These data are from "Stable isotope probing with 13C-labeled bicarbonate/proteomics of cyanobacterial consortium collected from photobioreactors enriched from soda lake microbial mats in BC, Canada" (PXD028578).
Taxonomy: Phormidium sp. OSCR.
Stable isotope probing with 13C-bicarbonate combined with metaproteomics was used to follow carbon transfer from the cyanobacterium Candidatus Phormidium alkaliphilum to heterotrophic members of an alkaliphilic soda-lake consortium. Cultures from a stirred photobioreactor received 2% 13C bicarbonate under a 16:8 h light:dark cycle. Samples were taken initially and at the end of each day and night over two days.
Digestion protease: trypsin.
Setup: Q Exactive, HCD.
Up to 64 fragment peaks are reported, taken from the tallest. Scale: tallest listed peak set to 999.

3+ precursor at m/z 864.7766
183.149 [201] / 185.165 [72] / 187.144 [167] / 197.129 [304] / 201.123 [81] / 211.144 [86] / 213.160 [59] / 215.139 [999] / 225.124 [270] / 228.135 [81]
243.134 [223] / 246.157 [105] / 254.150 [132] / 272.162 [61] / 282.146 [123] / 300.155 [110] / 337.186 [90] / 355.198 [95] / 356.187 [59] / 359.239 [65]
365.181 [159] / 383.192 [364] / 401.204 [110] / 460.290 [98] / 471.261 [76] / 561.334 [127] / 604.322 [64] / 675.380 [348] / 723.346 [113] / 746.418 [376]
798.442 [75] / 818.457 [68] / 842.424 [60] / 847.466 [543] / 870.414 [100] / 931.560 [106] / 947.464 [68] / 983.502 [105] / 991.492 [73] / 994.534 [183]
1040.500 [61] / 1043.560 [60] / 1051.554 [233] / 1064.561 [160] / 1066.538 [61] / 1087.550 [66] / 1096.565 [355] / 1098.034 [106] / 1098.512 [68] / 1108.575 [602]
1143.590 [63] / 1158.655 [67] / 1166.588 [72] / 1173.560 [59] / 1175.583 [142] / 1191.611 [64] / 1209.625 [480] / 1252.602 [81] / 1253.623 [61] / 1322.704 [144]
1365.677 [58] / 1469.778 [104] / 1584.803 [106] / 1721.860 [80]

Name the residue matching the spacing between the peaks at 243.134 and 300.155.
The peaks are 57.021 apart, matching glycine (G) with residue mass 57.021.

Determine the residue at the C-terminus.
Arginine, symbol R.

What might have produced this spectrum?
EIGTPIIM(ox)HDFLTGGFTANTTLAR [very high, 99%]

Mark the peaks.
183.149 -> int(PI-CO), 211.144 -> int(PI), 215.139 -> a2, 225.124 -> b2-H2O, 243.134 -> b2, 246.157 -> y2, 272.162 -> a3, 282.146 -> b3-H2O, 300.155 -> b3, 359.239 -> y3, 383.192 -> b4-H2O, 401.204 -> b4, 460.290 -> y4, 471.261 -> int(PIIM(ox)), 561.334 -> y5, 675.380 -> y6, 723.346 -> int(PIIM(ox)HD), 746.418 -> y7, 847.466 -> y8, 991.492 -> y18^2, 994.534 -> y9, 1051.554 -> y10, 1064.561 -> y20-CH4SO^2, 1087.550 -> y20-H2O^2, 1096.565 -> y20^2, 1108.575 -> y11, 1166.588 -> y22-H2O^2, 1191.611 -> y12-H2O, 1209.625 -> y12, 1252.602 -> b11-H2O, 1322.704 -> y13, 1365.677 -> b12-H2O, 1469.778 -> y14, 1584.803 -> y15, 1721.860 -> y16

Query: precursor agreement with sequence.
Theory gives m/z 864.7757; the error is then +1.0 ppm.

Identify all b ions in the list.
b2, b3 and b4.

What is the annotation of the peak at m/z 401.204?
The identity of the m/z 401.204 peak is b4: the first 4 residues (EIGT), charge 1+.

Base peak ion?
The ion at m/z 215.139 is a2, corresponding to the first 2 residues (EI), charge 1+, minus CO.